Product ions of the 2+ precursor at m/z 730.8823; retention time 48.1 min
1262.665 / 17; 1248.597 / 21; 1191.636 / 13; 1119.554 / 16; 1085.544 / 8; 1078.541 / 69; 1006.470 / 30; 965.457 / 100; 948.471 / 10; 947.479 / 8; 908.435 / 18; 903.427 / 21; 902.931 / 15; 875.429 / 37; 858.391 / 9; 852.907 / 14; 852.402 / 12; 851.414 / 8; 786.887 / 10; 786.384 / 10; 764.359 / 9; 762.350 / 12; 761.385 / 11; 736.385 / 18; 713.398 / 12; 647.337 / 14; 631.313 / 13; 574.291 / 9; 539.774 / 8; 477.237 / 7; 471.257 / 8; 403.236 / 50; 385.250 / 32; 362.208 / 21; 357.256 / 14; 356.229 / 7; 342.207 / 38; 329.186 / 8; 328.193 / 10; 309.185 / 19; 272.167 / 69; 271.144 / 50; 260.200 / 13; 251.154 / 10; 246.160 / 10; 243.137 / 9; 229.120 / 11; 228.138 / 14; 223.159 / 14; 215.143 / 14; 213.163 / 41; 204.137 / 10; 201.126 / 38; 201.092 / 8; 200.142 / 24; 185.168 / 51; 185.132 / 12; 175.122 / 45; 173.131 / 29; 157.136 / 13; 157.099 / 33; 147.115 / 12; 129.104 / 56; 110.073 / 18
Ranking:
  LVELMNNGMNVAR (confidence 0.99)
PTMs: none
Calculated monoisotopic mass: 1459.7276 Da
Mass error: +15.4 ppm
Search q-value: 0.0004
Protein: Pyruvate kinase (pyk, A0A1D2LXA8)
Organism: Brochothrix thermosphacta
Residues the ladder does not order: L1-V2, G8-V11
Annotated peaks:
- y1, 175.122
- a2, 185.168
- b2, 213.163
- y2, 246.160
- b3, 342.207
- y6, 647.337
- y7, 761.385
- y8, 875.429
- y9, 1006.470
- y10, 1119.554
- y11, 1248.597

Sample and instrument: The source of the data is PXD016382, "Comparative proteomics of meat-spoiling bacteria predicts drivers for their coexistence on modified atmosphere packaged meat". Conditions of this sample: material: bacterial cells; medium: meat simulation medium; time: exponential growth phase. Digestion of the proteins employed trypsin. These are HCD spectra acquired on Q Exactive HF-X.